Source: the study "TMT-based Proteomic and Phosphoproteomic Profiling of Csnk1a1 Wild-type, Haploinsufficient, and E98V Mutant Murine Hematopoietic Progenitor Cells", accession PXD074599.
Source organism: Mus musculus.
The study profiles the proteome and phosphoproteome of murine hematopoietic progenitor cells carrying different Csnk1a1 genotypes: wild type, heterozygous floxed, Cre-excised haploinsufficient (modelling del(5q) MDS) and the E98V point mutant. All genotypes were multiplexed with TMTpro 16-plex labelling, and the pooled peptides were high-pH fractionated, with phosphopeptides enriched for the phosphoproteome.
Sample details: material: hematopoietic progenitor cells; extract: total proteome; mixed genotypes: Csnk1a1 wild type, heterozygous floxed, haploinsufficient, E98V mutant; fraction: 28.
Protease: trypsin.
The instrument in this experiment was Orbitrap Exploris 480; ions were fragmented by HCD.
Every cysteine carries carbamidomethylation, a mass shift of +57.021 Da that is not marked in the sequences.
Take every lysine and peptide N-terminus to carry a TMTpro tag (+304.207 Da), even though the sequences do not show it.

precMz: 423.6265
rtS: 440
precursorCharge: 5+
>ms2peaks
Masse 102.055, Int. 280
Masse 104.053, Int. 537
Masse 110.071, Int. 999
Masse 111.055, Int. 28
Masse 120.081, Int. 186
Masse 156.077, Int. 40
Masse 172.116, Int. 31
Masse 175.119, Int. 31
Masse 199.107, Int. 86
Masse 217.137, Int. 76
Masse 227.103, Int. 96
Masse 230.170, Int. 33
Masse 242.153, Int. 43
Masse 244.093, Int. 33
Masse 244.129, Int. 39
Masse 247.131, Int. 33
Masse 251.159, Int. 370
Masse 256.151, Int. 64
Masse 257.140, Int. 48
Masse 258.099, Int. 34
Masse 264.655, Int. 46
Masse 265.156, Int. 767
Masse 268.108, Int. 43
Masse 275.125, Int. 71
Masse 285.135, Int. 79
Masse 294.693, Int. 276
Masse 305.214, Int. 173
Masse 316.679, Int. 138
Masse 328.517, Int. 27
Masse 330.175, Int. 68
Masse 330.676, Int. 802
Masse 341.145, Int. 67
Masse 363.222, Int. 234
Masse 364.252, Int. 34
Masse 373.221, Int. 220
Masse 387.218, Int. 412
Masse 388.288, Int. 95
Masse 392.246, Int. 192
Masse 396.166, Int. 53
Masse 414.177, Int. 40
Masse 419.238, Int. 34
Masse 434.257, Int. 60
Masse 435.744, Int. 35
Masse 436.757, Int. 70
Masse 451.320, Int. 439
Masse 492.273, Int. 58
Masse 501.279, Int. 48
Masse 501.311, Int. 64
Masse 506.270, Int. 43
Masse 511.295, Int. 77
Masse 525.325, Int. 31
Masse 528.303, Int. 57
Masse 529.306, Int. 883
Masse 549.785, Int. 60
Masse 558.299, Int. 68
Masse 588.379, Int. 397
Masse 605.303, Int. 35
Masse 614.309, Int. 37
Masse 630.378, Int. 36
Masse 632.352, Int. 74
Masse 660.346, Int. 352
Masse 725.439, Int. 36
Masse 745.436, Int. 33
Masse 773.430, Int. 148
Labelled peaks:
451.320 y1
588.379 y2
294.693 y2++
725.439 y3
363.222 y3++
436.757 y4++
501.279 y5++
558.299 y6++
392.246 b1
529.306 b2
265.156 b2++
660.346 b3
330.676 b3++
773.430 b4
387.218 b4++
435.744 b5++
492.273 y5-H2O++
549.785 y6-NH3++
614.309 y7-NH3++
511.295 b2-H2O
256.151 b2-H2O++
364.252 a1
501.311 a2
632.352 a3
745.436 a4
199.107 PE-CO internal
227.103 PE internal
244.093 EN internal
247.131 HH-CO internal
257.140 FH-CO internal
275.125 HH internal
285.135 FH internal
341.145 PEN internal
396.166 EFH-H2O internal
414.177 EFH internal
102.055 imm. E
104.053 imm. M
110.071 imm. H
120.081 imm. F
305.214 tag ion
Call: SHMIPENEFHHK
Confidence in the match: secure
PTMs: only the fixed ones
Bond coverage: 11 of 11
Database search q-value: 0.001
Observed mass: 2113.096 Da
Order taken from the database: none